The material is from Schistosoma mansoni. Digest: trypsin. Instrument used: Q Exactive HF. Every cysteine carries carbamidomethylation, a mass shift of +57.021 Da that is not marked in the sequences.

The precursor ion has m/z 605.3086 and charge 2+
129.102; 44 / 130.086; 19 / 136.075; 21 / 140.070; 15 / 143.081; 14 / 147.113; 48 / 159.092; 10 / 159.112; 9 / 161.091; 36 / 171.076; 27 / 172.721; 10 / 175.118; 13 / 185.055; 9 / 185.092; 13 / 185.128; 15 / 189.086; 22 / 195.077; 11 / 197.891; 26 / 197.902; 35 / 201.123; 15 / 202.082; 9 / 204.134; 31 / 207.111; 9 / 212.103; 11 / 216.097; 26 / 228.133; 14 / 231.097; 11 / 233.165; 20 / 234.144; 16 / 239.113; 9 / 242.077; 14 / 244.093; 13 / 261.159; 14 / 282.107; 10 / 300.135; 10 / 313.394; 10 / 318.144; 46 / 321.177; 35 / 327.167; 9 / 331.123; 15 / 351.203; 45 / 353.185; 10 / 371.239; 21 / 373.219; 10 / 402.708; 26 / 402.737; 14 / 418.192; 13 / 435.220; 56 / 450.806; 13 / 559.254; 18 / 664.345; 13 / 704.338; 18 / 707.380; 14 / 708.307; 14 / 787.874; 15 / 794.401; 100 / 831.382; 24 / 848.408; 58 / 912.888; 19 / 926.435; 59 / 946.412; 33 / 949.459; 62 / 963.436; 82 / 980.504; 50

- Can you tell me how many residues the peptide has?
  Number of residues: 11.

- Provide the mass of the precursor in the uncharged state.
  Using (m/z − 1.00728) × 2, the mass is 1208.603 Da.

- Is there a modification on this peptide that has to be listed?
  None.

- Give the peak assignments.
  [(129.102, "y1-H2O+"), (130.086, "y1-NH3+"), (147.113, "y1+"), (204.134, "y2+"), (212.103, "b2-H2O+"), (331.123, "internal SEN"), (351.203, "y3+"), (707.380, "y6+"), (794.401, "y7+"), (980.504, "y9+")]

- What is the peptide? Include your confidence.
  #1 QTSVSENLFGK	0.99
Another precursor seems to contribute: STFSTAGSLDNEGLNSSK, 3+, precursor 605.62. Ions: b2+ 189.086, y2+ 234.144, y3+ 321.177, y4+ 435.220, y8+ 848.408, y9+ 963.436